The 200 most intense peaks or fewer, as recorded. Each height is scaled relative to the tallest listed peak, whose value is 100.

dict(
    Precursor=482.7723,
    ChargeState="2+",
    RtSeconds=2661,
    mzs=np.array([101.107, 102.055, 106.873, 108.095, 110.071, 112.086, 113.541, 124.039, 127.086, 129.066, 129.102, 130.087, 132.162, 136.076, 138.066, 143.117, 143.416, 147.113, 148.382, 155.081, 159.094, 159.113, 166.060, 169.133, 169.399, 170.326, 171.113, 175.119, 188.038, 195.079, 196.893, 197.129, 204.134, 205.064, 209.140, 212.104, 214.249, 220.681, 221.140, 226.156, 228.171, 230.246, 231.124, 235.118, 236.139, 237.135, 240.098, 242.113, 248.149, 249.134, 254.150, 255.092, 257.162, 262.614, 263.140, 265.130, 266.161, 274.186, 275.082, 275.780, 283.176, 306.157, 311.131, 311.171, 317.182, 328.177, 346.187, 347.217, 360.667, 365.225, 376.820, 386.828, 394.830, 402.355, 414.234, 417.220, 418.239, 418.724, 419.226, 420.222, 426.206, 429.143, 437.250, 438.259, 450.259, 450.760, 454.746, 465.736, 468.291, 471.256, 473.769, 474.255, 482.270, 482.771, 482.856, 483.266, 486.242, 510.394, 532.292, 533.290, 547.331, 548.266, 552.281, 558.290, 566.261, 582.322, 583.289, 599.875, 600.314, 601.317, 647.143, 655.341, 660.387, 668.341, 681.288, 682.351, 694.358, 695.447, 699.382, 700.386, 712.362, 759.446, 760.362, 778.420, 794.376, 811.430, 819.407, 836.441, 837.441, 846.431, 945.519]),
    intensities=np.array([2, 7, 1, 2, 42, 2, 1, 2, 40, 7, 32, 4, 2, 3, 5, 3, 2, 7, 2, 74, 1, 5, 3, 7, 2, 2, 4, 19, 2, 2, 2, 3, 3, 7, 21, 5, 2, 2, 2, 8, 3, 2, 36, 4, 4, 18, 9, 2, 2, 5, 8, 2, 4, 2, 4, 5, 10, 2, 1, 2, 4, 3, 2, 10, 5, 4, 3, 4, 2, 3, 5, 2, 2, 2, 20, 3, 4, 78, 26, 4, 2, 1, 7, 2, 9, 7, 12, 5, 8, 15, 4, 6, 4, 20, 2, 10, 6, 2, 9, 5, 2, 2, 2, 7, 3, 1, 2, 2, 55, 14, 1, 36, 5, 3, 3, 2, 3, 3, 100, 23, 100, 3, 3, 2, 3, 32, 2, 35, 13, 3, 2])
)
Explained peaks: y1 +R 175.119, y2 +V 274.186, y3 +Y 437.250, y4 +Y 600.314, y5 +V 699.382, y6 +H 836.441, y6²⁺ 418.724, b2 +KH 266.161, b3 +V 365.225, y2-NH3 257.162, y3-NH3 420.222, y4-NH3 583.289, y5-NH3 682.351, y6-NH3 819.407, b2-H2O 248.149, b2-NH3 249.134, b3-H2O 347.217, a1 101.107, precursor-H2O²⁺ 473.769, precursor-NH3²⁺ 474.255, precursor²⁺ 482.771, Imm-H 110.071, Imm-R-NH3 112.086, Imm-Y 136.076, y6²⁺ isotope 419.226, y4 isotope 601.317, y5 isotope 700.386, y6 isotope 837.441
Top candidate: KHVYYVR (0.99)
Formula: C46H69N13O10
Protein match: Protein mono-ADP-ribosyltransferase PARP14 (PARP14, Q460N5)
Residues: 1736-1742
Residues the ladder does not order: none

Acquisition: The sample is from Homo sapiens. The peptides come from proteins digested with trypsin. The fragmentation method was HCD.